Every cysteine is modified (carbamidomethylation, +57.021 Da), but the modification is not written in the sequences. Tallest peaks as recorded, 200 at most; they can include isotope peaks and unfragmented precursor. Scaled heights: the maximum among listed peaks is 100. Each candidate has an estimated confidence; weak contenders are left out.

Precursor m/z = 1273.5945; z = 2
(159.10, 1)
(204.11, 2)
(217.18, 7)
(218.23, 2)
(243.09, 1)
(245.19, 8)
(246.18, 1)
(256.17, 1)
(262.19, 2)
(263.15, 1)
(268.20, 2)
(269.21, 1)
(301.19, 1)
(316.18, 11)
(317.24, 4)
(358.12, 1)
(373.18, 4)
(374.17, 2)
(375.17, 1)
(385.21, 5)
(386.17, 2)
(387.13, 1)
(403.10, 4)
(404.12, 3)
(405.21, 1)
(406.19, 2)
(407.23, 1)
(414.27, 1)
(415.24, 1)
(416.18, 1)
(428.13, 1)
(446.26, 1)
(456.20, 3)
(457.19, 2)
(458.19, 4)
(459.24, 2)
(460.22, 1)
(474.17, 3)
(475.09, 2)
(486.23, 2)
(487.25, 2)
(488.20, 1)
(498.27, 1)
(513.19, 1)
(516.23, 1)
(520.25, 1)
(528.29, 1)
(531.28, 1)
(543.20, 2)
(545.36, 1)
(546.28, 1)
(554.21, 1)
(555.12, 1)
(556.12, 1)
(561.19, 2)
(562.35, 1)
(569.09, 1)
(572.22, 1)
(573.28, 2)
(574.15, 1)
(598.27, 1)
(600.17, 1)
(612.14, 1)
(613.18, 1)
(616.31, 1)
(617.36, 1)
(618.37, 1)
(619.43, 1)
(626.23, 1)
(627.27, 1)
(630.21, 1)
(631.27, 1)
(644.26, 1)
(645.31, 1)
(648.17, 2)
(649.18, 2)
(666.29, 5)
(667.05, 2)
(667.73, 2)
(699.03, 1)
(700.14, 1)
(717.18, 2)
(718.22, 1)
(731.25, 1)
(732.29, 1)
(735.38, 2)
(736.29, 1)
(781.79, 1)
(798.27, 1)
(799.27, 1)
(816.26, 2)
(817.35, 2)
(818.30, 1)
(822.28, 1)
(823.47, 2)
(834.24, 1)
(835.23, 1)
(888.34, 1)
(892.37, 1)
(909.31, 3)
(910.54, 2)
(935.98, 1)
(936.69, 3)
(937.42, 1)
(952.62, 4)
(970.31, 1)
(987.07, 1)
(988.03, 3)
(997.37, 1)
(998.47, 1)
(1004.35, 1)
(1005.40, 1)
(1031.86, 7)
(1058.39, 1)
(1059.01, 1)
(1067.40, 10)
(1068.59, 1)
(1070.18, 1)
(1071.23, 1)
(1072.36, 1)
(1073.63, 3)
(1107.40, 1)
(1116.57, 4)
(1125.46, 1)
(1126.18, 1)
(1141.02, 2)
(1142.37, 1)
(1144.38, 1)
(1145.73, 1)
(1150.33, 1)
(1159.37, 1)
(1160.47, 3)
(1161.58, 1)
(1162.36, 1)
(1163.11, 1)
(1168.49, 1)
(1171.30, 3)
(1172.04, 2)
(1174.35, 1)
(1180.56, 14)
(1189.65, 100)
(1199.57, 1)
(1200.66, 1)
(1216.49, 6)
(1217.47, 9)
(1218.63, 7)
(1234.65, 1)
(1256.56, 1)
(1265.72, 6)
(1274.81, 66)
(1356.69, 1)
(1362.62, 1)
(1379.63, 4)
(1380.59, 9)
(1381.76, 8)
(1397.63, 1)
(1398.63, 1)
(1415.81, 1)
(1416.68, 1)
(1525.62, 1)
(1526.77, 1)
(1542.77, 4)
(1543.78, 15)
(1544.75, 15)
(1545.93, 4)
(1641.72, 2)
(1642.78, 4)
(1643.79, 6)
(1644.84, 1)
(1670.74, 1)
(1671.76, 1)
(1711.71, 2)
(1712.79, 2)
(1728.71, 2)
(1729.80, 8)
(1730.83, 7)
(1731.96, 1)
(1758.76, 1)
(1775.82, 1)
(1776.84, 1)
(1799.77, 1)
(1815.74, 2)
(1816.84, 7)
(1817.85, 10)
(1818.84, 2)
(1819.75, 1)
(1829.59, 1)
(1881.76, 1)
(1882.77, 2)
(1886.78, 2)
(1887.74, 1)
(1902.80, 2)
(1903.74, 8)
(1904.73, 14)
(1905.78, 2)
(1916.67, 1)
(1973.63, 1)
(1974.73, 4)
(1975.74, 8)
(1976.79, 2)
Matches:
#1 GIPFASASSSVYYGSYSRPYGSDK - 90%
Formula: C115H164N28O38 | Calculated mass: 2545.1761 Da | Mass error: -0.7 ppm | Matched intensity: 6% | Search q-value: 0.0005 | Protein match: NF-kappa-B-activating protein (NKAP, Q8N5F7) | Organism: Homo sapiens | Observed mass: 2545.174 Da
Interpreted peaks: y2 262.19; y6 666.29; y8 909.31; y11 1216.49; y12 1379.63; y13 1542.77; b5 486.23; b6 573.28; y2-NH3 245.19; a5 458.19; b6 M+1 574.15

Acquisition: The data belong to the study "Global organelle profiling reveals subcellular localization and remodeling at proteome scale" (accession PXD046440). Species in the dataset: Homo sapiens and Human coronavirus OC43. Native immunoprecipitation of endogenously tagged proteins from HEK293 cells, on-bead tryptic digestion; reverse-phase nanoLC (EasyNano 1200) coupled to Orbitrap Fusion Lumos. Sample conditions: strain: HEK293; material: cells. The enzyme used for digestion was trypsin. MS2 spectra: HCD, acquired on Orbitrap Fusion Lumos. Fragment masses are of low resolution, good to about 0.5 m/z.